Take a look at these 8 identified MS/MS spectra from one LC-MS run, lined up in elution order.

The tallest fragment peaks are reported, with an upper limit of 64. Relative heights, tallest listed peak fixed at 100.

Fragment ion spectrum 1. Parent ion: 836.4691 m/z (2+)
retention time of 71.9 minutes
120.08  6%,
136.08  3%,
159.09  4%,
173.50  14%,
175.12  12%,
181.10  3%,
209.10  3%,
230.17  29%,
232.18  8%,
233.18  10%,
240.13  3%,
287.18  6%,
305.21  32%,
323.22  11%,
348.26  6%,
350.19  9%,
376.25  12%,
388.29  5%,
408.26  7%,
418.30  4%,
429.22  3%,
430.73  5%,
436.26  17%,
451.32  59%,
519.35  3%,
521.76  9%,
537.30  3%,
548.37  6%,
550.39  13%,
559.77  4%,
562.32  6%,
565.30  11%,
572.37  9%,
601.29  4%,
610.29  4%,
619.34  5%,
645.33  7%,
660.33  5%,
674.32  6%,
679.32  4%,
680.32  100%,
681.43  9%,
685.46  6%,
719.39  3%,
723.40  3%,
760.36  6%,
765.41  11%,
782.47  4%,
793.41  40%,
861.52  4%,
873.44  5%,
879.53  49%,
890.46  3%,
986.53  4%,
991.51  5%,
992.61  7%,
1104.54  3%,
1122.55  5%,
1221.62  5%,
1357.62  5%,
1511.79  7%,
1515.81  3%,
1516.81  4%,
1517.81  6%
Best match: (+304.21)-MEDIPTMVK(+304.21)
Est. probability: 0.99
Not ruled out: none in contention
Chemical formula: C61[13C]14H128N12[15N]4O21S2
Source protein: Urea transporter 1 (Slc14a1, P97689)
Protein positions: 1-9
Ion assignments: cleaved tag = 305.21, a(1) = 408.26, internal PTMV = 429.22, b(1) = 436.26, y(1) = 451.32, a(2) = 537.30, y(2) = 550.39, b(2) = 565.30, b(3) = 680.32, y(3) = 681.43, a(4) = 765.41, y(4) = 782.47, b(4) = 793.41, y(5)-H2O = 861.52, y(5) = 879.53, b(5) = 890.46, b(6) = 991.51, y(6) = 992.61, b(7)-H2O = 1104.54, b(7) = 1122.55, b(8) = 1221.62

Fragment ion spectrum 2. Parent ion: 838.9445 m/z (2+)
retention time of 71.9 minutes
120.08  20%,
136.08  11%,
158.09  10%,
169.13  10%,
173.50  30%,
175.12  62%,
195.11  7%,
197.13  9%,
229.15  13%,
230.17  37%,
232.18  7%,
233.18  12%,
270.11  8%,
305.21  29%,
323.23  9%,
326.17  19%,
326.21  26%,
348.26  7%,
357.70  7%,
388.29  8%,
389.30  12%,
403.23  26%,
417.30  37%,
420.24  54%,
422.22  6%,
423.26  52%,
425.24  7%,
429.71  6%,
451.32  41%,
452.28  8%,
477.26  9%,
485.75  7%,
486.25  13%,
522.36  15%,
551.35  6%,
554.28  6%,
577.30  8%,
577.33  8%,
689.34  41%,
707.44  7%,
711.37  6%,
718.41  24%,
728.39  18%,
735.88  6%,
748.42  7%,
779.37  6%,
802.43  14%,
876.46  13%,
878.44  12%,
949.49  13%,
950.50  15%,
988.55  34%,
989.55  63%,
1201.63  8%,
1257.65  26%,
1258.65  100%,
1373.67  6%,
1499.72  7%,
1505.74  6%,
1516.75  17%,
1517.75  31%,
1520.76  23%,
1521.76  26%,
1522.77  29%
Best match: (+304.21)-DGPDIFPVEVER
Est. probability: 0.99
Not ruled out: none in contention
Chemical formula: C69[13C]7H118N16[15N]2O24
Source protein: Spen family transcriptional repressor (Spen, F1M816)
Protein positions: 2154-2165
Ion assignments: F immonium = 120.08, y(1)-NH3 = 158.09, y(1) = 175.12, internal GPD = 270.11, cleaved tag = 305.21, internal PDI = 326.17, y(3) = 403.23, b(1) = 420.24, internal PVEV = 425.24, b(2) = 477.26, internal PVEVE = 554.28, b(4) = 689.34, y(6)-NH3 = 711.37, y(6) = 728.39, b(5) = 802.43, b(6) = 949.49, b(6) iso1 = 950.50, y(8) = 988.55, y(11) = 1257.65

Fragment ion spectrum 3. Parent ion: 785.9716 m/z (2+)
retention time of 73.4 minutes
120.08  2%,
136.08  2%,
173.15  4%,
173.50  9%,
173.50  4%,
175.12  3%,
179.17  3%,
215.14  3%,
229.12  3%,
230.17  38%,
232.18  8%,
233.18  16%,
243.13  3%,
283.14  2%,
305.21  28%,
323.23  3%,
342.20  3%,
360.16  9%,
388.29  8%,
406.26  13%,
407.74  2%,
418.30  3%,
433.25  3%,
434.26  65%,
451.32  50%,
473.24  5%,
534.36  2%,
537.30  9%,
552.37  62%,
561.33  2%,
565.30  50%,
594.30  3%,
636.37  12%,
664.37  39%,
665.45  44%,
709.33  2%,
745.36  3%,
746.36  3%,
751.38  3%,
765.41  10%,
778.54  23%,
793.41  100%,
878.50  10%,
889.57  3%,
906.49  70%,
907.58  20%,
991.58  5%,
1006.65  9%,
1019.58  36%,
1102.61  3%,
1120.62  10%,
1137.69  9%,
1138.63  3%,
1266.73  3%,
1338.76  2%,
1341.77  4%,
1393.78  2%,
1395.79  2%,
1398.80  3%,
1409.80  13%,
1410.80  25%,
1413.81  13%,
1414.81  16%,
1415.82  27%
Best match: (+304.21)-EMVEIITK(+304.21)
Est. probability: 0.99
Not ruled out: none in contention
Chemical formula: C58[13C]14H125N11[15N]4O20S
Source protein: Mitochondrial-processing peptidase subunit alpha (Pmpca, P20069)
Protein positions: 402-409
Ion assignments: internal IT = 215.14, internal VE = 229.12, internal EI = 243.13, cleaved tag = 305.21, internal VEI = 342.20, internal MVE = 360.16, a(1) = 406.26, b(1) = 434.26, y(1) = 451.32, internal MVEI = 473.24, y(2)-H2O = 534.36, a(2) = 537.30, y(2) = 552.37, b(2) = 565.30, a(3) = 636.37, b(3) = 664.37, y(3) = 665.45, a(4) = 765.41, y(4) = 778.54, b(4) = 793.41, a(5) = 878.50, y(5)-H2O = 889.57, b(5) = 906.49, y(5) = 907.58, a(6) = 991.58, y(6) = 1006.65, b(6) = 1019.58, b(7)-H2O = 1102.61, b(7) = 1120.62, y(7) = 1137.69

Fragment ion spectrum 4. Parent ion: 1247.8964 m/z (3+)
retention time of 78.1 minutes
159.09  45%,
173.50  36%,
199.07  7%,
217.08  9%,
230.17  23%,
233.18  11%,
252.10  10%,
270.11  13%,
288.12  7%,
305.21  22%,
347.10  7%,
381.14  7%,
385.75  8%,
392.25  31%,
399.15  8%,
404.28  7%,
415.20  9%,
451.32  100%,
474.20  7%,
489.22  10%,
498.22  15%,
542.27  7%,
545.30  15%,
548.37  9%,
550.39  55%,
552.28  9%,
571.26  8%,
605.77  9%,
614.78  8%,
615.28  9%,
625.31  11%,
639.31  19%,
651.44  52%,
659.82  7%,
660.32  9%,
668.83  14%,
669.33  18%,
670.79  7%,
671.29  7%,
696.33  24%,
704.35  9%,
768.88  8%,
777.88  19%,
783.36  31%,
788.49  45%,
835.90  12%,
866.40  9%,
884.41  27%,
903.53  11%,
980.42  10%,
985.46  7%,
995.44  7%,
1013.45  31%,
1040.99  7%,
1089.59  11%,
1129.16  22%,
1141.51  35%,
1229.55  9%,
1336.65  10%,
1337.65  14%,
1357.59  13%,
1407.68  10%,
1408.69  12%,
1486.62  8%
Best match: (+304.21)-SC(+57.02)SGSTEQSEEGTEWLDFASC(+57.02)GEDHTVK(+304.21)
Est. probability: 0.99
Not ruled out: none in contention
Chemical formula: C143[13C]14H239N37[15N]4O60S2
Source protein: Elongator complex protein 2 (Elp2, Q496Z0)
Protein positions: 785-812
Ion assignments: W immonium = 159.09, internal SE-H2O = 199.07, internal SE = 217.08, internal EGT-H2O = 270.11, internal EGT = 288.12, cleaved tag = 305.21, internal C(+57.02)GE = 347.10, y(4)-H2O^2 = 385.75, b(1) = 392.25, internal WLD = 415.20, y(1) = 451.32, internal GTEW = 474.20, y(7)^2 = 545.30, y(2) = 550.39, b(2) = 552.28, y(8)^2 = 625.31, b(3) = 639.31, y(3) = 651.44, y(9)-H2O^2 = 659.82, y(9)-H2O^2 iso1 = 660.32, y(9)^2 = 668.83, y(9)^2 iso1 = 669.33, b(4) = 696.33, y(10)^2 = 704.35, y(11)-H2O^2 = 768.88, y(11)^2 = 777.88, b(5) = 783.36, y(4) = 788.49, b(6)-H2O = 866.40, b(6) = 884.41, y(5) = 903.53, a(7) = 985.46, b(7)-H2O = 995.44, b(7) = 1013.45, y(15)-NH3^2 = 1040.99, y(7) = 1089.59, b(8) = 1141.51, y(9) = 1336.65, y(9) iso1 = 1337.65, b(10) = 1357.59, y(10) = 1407.68, y(10) iso1 = 1408.69, b(11) = 1486.62

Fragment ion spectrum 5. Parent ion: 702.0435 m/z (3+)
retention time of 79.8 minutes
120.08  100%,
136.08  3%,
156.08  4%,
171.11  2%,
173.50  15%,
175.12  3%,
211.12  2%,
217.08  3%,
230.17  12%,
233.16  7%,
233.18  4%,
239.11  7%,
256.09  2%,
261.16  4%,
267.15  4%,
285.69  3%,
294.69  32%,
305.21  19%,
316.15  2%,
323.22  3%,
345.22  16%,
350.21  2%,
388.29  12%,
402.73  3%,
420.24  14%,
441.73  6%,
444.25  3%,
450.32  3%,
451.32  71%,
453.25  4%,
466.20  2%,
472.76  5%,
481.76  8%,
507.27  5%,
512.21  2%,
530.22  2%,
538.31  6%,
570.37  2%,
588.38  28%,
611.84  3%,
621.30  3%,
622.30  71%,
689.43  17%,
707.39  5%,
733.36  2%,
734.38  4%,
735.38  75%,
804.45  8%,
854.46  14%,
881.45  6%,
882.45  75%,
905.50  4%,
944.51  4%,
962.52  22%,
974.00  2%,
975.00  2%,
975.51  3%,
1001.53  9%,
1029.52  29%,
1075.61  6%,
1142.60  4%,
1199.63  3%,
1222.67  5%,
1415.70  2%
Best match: (+304.21)-DSDLFFLGTDTHK(+304.21)
Est. probability: 0.99
Not ruled out: none in contention
Chemical formula: C83[13C]14H148N18[15N]4O29
Source protein: HMG-box containing 4 (Hmgxb4, A0ABK0LC40)
Protein positions: 155-167
Ion assignments: F immonium = 120.08, internal LG = 171.11, internal TH-CO = 211.12, internal TD = 217.08, internal LF-CO = 233.16, internal TH = 239.11, internal LF = 261.16, y(2)^2 = 294.69, cleaved tag = 305.21, internal SDL = 316.15, y(3)^2 = 345.22, y(4)^2 = 402.73, b(1) = 420.24, y(5)-H2O^2 = 444.25, y(1) = 451.32, y(5)^2 = 453.25, y(6)-H2O^2 = 472.76, y(6)^2 = 481.76, b(2) = 507.27, y(7)^2 = 538.31, y(2)-H2O = 570.37, y(2) = 588.38, y(8)^2 = 611.84, b(3) = 622.30, y(3) = 689.43, a(4) = 707.39, b(4) = 735.38, y(4) = 804.45, a(5) = 854.46, b(5) = 882.45, y(5) = 905.50, y(6)-H2O = 944.51, y(6) = 962.52, a(6) = 1001.53, b(6) = 1029.52, y(7) = 1075.61, b(7) = 1142.60, b(8) = 1199.63, y(8) = 1222.67, b(10) = 1415.70

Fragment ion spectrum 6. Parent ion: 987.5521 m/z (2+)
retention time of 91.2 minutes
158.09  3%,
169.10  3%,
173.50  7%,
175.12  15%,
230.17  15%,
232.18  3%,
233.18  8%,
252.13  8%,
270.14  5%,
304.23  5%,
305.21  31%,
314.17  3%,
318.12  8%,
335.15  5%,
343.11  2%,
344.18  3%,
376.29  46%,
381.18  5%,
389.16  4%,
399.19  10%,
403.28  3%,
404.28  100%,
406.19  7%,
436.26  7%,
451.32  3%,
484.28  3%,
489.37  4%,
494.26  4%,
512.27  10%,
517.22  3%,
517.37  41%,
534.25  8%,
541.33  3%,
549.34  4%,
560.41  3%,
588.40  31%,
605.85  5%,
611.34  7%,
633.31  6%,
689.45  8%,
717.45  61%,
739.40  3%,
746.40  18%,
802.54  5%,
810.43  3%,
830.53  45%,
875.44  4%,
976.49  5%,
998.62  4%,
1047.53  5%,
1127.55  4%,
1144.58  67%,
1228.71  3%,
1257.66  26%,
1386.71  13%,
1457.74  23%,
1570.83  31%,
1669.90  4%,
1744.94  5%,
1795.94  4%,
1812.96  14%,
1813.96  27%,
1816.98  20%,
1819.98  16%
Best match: (+304.21)-VLAELPATELVQAC(+57.02)R
Est. probability: 0.99
Not ruled out: none in contention
Chemical formula: C80[13C]7H149N21[15N]2O26S
Source protein: F-box protein 2 (Fbxo2, A0A8I6A9Y7)
Protein positions: 158-172
Ion assignments: y(1)-NH3 = 158.09, internal PA = 169.10, y(1) = 175.12, internal PAT-H2O = 252.13, internal PAT = 270.14, cleaved tag = 305.21, internal LAE = 314.17, y(2)-NH3 = 318.12, y(2) = 335.15, internal TEL = 344.18, a(1) = 376.29, y(3)-NH3 = 389.16, internal PATE = 399.19, b(1) = 404.28, y(3) = 406.19, a(2) = 489.37, internal PATEL = 512.27, y(4)-NH3 = 517.22, b(2) = 517.37, y(4) = 534.25, a(3) = 560.41, b(3) = 588.40, internal PATELV = 611.34, y(5) = 633.31, a(4) = 689.45, b(4) = 717.45, y(6) = 746.40, a(5) = 802.54, b(5) = 830.53, y(7) = 875.44, y(8) = 976.49, b(7) = 998.62, y(9) = 1047.53, y(10)-NH3 = 1127.55, y(10) = 1144.58, b(9) = 1228.71, y(11) = 1257.66, y(12) = 1386.71, y(13) = 1457.74, y(14) = 1570.83

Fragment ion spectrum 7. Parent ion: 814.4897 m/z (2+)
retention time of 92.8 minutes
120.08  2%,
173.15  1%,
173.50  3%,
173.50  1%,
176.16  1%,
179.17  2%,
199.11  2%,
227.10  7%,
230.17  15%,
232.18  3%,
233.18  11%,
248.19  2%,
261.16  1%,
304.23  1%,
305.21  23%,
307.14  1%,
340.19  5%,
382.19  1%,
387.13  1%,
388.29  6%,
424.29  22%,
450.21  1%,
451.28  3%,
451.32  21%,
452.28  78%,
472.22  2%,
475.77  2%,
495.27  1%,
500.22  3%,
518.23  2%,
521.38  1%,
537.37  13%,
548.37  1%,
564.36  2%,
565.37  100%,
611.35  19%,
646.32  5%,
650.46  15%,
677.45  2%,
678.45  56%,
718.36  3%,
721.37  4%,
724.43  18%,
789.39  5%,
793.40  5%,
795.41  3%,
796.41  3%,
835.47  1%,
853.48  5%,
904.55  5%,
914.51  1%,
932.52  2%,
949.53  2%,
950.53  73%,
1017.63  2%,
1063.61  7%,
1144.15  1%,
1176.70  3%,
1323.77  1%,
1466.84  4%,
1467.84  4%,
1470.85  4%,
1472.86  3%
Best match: (+304.21)-FLIPELC(+57.02)K(+304.21)
Est. probability: 0.99
Not ruled out: none in contention
Chemical formula: C64[13C]14H128N12[15N]4O18S
Source protein: Methylthioribulose-1-phosphate dehydratase (Apip, D3ZUI1)
Protein positions: 25-32
Ion assignments: F immonium = 120.08, internal PE-CO = 199.11, internal PE = 227.10, cleaved tag = 305.21, internal IPE = 340.19, a(1) = 424.29, y(1) = 451.32, b(1) = 452.28, y(5)^2 = 475.77, internal PELC(+57.02) = 500.22, a(2) = 537.37, b(2) = 565.37, y(2) = 611.35, a(3) = 650.46, b(3) = 678.45, y(3) = 724.43, y(4)-H2O = 835.47, y(4) = 853.48, b(5) = 904.55, y(5)-H2O = 932.52, y(5) = 950.53, b(6) = 1017.63, y(6) = 1063.61, y(7) = 1176.70

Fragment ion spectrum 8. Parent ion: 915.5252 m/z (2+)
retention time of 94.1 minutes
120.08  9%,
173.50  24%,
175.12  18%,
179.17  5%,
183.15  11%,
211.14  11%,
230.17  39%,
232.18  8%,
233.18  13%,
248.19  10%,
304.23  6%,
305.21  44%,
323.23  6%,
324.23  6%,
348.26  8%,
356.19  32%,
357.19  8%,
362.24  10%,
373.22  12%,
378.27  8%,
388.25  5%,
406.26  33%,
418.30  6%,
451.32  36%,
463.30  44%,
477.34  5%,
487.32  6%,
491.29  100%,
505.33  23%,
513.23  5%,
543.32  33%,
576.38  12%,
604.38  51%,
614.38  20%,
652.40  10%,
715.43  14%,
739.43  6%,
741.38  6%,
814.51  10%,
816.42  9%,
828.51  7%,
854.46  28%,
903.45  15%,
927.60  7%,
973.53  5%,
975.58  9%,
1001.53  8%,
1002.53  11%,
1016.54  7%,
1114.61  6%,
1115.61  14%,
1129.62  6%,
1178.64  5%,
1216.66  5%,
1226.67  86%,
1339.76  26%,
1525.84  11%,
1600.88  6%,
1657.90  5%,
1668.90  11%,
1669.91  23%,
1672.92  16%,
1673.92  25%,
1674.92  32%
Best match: (+304.21)-WLPLISGSEGLPTR
Est. probability: 0.99
Not ruled out: none in contention
Chemical formula: C78[13C]7H137N19[15N]2O23
Source protein: Cytosolic endo-beta-N-acetylglucosaminidase (Engase, A6HL61)
Protein positions: 618-631
Ion assignments: y(1) = 175.12, internal LP-CO = 183.15, internal LP = 211.14, cleaved tag = 305.21, internal LPL = 324.23, y(3)-NH3 = 356.19, y(3) = 373.22, a(1) = 463.30, b(1) = 491.29, y(5) = 543.32, a(2) = 576.38, b(2) = 604.38, b(4) = 814.51, y(8) = 816.42, y(9) = 903.45, b(5) = 927.60, y(10) = 1016.54, y(11) = 1129.62, y(12) = 1226.67, y(13) = 1339.76

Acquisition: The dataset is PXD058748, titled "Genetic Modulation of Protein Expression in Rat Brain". Biological source: Rattus norvegicus. Sample conditions: material: whole brain. The digest was prepared with trypsin. The mass spectrometer used was Orbitrap Fusion, with HCD as the fragmentation method.